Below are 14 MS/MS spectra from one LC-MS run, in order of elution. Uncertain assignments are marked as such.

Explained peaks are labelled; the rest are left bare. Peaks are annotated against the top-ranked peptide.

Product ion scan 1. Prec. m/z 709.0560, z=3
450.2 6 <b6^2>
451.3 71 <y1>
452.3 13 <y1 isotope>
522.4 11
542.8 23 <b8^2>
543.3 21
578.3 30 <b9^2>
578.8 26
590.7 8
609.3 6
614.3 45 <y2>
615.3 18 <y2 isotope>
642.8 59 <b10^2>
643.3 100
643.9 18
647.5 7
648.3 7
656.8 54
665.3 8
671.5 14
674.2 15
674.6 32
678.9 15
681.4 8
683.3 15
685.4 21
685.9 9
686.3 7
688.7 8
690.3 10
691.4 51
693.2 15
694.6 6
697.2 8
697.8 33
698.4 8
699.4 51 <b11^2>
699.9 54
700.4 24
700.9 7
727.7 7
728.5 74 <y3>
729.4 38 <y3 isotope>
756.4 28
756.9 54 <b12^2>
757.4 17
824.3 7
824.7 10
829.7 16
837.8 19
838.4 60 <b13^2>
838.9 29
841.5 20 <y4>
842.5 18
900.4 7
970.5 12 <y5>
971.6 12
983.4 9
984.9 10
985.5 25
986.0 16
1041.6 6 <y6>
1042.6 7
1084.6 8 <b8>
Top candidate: (+304.21)-HEVGTAGQAEINYK(+304.21) [firm]
Theoretical neutral mass: 2124.1461 Da
Precursor neutral mass: 2124.146 Da
Peptide ends: one end was not made by the enzyme

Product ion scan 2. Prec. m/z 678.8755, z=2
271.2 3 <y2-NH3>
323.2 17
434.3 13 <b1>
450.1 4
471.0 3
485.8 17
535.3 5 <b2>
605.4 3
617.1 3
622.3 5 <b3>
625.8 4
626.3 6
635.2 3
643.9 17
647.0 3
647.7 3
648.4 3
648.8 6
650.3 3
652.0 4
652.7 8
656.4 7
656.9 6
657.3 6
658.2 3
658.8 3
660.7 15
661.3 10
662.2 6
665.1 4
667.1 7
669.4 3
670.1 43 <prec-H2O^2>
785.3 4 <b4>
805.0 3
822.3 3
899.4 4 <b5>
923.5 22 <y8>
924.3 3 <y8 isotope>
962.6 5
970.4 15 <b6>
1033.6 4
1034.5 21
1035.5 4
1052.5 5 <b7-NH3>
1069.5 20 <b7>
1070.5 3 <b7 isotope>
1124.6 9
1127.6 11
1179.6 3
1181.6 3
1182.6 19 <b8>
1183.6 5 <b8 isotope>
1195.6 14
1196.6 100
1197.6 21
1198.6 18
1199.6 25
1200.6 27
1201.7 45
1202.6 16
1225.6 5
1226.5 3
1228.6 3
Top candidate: (+304.21)-ETSYNAVIR [firm]
Theoretical neutral mass: 1355.7370 Da
Precursor neutral mass: 1355.736 Da
Peptide ends: one end was not made by the enzyme

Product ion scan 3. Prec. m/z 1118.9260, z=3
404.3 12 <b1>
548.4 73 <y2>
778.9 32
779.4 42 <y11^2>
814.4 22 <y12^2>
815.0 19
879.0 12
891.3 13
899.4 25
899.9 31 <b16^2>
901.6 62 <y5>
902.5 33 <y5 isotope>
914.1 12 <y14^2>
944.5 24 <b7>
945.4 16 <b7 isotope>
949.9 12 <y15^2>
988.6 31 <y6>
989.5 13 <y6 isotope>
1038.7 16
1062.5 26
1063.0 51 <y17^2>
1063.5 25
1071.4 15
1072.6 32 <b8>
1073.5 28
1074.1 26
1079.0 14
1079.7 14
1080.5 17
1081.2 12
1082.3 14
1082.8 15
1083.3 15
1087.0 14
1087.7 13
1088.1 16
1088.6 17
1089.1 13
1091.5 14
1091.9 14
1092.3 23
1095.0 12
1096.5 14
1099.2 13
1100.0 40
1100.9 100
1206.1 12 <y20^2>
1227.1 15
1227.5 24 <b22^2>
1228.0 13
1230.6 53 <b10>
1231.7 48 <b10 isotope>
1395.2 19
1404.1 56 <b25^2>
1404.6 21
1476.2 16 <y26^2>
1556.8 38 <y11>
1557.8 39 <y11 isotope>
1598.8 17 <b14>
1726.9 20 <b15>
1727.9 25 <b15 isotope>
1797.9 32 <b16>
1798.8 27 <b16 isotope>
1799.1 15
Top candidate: (+304.21)-VPSDAAVQGTPEAAQAPQQSQSPQQPK(+304.21) selected as M+1 [fair]; alternatively (+304.21)-VPSDAAVQGTPEAAQAPQQ(+0.98)SQSPQQPK(+304.21) [speculative]; alternatively (+304.21)-VPSDAAVQGTPEAAQAPQQSQ(+0.98)SPQQPK(+304.21) [speculative]
Precursor neutral mass: 3353.756 Da (M+1 peak)

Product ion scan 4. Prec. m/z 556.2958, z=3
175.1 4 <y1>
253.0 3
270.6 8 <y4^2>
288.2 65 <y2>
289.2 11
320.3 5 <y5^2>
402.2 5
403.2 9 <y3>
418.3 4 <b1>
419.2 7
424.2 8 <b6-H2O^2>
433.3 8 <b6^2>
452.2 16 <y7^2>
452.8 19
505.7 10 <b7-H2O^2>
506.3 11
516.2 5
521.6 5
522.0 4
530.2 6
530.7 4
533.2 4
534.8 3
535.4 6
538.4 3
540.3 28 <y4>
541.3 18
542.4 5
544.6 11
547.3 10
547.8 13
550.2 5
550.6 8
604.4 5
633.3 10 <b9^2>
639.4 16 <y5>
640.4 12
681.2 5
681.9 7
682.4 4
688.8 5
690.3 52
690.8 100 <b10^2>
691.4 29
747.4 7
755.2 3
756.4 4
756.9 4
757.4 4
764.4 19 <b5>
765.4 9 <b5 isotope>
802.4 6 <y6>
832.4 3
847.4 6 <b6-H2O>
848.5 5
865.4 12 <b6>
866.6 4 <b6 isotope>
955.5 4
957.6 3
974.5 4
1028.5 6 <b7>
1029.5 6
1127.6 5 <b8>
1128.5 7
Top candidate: (+304.21)-LSGSDTYVHDIR [firm]
Theoretical neutral mass: 1665.8647 Da
Precursor neutral mass: 1665.866 Da
Peptide ends: one end was not made by the enzyme

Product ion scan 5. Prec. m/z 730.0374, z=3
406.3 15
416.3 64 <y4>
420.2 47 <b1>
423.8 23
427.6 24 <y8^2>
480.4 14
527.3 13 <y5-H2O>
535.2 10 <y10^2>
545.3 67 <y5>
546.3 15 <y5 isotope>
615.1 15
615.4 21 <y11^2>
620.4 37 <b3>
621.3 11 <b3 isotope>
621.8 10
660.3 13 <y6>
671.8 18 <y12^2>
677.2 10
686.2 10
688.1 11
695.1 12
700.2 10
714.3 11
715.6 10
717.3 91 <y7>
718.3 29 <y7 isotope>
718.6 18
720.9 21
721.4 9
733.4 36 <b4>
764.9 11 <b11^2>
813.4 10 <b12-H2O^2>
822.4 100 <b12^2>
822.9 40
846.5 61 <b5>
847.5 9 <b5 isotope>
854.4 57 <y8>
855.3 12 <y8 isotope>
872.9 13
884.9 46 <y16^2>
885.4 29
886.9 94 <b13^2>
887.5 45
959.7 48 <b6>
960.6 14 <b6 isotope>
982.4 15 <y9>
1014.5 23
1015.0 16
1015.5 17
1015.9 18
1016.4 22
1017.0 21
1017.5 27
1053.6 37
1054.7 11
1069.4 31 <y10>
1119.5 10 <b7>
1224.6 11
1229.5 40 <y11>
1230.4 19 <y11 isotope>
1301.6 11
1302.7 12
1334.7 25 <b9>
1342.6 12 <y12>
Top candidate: (+304.21)-N(+0.98)TVLLIC(+57.02)SQHGDEPSGR [firm]
Theoretical neutral mass: 2187.0915 Da
Precursor neutral mass: 2187.090 Da

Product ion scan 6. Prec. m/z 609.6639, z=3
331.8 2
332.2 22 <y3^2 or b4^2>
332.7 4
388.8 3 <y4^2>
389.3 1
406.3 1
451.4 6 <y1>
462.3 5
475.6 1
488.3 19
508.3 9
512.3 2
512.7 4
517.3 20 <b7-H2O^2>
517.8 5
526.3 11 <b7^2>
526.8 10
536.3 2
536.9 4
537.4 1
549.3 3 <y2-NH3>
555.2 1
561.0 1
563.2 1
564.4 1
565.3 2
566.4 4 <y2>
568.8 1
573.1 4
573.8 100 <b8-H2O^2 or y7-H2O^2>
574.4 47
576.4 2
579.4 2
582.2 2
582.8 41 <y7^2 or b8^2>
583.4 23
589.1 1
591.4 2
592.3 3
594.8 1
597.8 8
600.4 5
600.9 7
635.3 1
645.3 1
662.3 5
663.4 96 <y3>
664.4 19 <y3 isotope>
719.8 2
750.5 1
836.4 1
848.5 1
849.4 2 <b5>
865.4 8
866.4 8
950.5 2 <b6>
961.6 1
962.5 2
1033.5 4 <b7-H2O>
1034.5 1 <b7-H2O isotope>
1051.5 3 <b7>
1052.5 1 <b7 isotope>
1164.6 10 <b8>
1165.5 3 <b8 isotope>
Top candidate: (+304.21)-GADDWTTLPDK(+304.21) [firm]
Theoretical neutral mass: 1825.9707 Da
Precursor neutral mass: 1825.970 Da
Peptide ends: one end was not made by the enzyme

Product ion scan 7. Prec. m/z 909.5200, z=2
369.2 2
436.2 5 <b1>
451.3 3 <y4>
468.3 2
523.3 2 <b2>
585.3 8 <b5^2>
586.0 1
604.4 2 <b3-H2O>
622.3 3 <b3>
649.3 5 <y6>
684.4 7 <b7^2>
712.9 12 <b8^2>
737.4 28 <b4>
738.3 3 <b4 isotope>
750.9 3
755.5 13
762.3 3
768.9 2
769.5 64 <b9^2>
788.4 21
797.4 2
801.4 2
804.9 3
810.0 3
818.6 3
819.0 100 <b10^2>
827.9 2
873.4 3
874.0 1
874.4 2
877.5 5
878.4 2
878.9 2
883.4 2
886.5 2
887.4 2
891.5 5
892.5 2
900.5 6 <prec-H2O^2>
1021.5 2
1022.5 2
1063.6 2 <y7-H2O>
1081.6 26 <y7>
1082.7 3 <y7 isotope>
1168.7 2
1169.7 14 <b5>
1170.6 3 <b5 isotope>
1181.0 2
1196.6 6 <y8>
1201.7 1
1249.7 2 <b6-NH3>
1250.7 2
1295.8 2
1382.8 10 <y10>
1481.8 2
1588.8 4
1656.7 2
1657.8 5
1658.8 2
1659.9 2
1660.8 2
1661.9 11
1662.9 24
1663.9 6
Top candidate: (+304.21)-MSVDK(+304.21)PTGIVY [firm]
Theoretical neutral mass: 1817.0254 Da
Precursor neutral mass: 1817.025 Da
Peptide ends: one end was not made by the enzyme

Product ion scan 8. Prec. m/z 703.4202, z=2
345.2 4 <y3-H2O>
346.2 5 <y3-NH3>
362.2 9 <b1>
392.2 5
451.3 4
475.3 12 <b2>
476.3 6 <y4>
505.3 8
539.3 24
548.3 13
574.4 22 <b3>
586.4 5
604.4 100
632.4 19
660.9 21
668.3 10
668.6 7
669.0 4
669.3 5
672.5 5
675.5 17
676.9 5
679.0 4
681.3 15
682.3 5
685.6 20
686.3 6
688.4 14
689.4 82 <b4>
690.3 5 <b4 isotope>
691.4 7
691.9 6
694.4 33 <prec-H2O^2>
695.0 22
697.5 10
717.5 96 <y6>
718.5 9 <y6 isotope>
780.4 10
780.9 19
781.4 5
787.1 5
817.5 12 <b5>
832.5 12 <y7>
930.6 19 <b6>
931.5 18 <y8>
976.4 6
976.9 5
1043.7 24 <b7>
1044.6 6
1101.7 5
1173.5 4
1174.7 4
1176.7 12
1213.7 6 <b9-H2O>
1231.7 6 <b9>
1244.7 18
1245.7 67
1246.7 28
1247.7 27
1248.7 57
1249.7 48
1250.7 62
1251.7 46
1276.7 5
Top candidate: (+304.21)-GLVDQIISTR [firm]
Theoretical neutral mass: 1404.8261 Da
Precursor neutral mass: 1404.826 Da
Peptide ends: one end was not made by the enzyme

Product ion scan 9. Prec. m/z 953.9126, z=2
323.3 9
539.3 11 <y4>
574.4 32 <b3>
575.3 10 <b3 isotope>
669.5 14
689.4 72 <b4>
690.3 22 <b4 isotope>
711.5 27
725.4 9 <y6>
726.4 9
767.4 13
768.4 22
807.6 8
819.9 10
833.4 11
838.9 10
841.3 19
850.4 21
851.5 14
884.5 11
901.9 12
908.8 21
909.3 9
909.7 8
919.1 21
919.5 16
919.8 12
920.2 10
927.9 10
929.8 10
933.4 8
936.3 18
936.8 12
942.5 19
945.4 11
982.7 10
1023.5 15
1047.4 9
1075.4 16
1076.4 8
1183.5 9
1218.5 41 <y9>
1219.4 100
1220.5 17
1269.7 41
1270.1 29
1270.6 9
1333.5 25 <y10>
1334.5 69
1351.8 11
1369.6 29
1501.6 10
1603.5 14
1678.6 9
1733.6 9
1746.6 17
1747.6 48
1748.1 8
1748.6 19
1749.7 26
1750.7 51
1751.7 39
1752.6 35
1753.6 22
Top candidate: (+304.21)-PGDDWFC(+57.02)GEC(+57.02)GFR [tentative]
Precursor neutral mass: 1905.811 Da

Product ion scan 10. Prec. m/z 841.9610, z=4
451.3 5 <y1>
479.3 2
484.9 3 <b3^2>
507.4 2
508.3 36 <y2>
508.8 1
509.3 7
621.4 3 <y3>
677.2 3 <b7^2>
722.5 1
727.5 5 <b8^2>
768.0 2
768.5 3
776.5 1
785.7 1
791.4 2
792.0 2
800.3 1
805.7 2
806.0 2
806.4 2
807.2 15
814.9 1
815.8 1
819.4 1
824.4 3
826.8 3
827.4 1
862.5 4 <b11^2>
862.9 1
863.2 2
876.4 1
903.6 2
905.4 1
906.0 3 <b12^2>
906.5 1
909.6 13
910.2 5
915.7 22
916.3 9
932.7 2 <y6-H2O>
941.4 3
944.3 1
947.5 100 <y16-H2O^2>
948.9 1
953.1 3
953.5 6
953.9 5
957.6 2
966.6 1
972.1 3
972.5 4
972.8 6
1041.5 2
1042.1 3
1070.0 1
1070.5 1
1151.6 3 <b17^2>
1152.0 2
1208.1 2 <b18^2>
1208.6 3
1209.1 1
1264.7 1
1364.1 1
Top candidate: (+304.21)-C(+57.02)AK(+304.21)PDTATQAASN(+0.98)GVGYLLDTLGK(+304.21) [fair]
Precursor neutral mass: 3363.815 Da

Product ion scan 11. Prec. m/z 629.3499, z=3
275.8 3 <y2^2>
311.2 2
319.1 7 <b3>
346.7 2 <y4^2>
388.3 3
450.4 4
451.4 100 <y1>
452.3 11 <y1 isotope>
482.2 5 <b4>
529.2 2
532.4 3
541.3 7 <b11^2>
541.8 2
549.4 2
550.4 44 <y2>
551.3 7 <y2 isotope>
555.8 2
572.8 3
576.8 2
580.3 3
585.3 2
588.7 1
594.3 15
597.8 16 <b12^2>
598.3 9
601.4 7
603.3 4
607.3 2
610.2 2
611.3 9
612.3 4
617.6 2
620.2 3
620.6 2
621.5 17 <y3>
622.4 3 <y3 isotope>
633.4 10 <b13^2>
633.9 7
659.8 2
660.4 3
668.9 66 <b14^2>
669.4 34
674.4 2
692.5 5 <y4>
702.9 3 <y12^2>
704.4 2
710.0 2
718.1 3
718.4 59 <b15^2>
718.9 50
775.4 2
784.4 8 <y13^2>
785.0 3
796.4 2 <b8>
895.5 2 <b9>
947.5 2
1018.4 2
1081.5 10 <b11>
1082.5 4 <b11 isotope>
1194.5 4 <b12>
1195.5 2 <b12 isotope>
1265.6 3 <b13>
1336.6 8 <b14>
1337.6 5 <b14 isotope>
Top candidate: NGFYGSGLVDALAAVK(+304.21) [firm]
Theoretical neutral mass: 1885.0270 Da
Precursor neutral mass: 1885.028 Da

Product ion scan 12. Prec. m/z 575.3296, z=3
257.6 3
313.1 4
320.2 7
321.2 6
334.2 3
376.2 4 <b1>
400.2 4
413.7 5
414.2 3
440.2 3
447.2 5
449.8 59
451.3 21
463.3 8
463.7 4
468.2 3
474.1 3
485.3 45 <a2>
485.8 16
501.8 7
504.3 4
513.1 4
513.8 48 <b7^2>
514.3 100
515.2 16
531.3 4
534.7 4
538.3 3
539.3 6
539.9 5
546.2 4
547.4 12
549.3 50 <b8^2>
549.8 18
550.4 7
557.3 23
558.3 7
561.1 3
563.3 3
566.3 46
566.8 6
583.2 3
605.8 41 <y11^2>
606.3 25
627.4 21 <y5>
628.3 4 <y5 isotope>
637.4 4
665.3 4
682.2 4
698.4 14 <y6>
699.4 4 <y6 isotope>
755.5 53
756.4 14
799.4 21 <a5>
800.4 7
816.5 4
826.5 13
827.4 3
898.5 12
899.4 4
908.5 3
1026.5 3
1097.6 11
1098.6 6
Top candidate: (+304.21)-AHRGTVVAVTHDR selected as M+1 [tentative]
Precursor neutral mass: 1722.967 Da (M+1 peak)

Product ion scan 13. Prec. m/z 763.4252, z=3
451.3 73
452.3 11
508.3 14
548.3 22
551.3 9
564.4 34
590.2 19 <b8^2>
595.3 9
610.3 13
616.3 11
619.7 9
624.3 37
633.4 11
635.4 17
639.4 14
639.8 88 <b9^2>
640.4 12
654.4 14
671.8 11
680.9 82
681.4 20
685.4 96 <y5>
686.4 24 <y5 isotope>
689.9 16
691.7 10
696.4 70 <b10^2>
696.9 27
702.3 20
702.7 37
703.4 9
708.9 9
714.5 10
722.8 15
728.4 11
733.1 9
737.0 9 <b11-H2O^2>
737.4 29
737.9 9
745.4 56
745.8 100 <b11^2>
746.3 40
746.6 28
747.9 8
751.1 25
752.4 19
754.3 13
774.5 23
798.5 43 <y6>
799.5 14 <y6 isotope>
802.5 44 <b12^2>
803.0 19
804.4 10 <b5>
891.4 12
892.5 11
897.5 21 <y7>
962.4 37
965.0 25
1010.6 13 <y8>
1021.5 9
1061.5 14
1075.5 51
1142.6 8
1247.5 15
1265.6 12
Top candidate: (+304.21)-IAADEPDYVLVLPWNLR [good]
Theoretical neutral mass: 2287.2537 Da
Precursor neutral mass: 2287.254 Da
Peptide ends: one end was not made by the enzyme

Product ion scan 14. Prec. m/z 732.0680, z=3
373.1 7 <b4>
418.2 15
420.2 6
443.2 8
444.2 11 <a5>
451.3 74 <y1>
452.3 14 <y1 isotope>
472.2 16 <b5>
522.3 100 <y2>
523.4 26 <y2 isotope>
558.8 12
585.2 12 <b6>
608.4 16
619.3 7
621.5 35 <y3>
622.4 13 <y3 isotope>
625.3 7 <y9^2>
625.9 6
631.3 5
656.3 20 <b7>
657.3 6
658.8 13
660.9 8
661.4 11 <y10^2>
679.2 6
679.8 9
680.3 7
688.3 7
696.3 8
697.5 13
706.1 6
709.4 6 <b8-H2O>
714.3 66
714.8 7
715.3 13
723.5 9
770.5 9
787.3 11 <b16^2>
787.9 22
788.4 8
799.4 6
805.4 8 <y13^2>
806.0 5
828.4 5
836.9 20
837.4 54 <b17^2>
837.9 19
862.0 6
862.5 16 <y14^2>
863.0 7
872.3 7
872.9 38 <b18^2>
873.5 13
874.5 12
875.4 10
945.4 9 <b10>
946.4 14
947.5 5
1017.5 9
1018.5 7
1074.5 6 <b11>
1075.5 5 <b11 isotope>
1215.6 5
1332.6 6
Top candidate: DADAVLAAFAETVGEIVAK(+304.21) [firm]
Theoretical neutral mass: 2193.1854 Da
Precursor neutral mass: 2193.182 Da

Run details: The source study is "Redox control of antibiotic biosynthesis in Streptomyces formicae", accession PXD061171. The specimen is from Streptomyces formicae. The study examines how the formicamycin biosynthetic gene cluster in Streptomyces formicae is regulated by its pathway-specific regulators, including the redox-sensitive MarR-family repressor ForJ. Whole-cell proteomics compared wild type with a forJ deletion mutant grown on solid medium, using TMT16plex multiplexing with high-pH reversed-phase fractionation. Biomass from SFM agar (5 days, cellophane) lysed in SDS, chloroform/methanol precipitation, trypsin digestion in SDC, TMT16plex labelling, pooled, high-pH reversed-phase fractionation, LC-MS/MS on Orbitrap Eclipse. Sample conditions: material: whole-cell biomass; medium: SFM agar; time: 5 days growth. Proteins were digested with trypsin. Spectra from Orbitrap Eclipse, fragmentation method CID. Expect fragment mass errors of up to 0.5 m/z.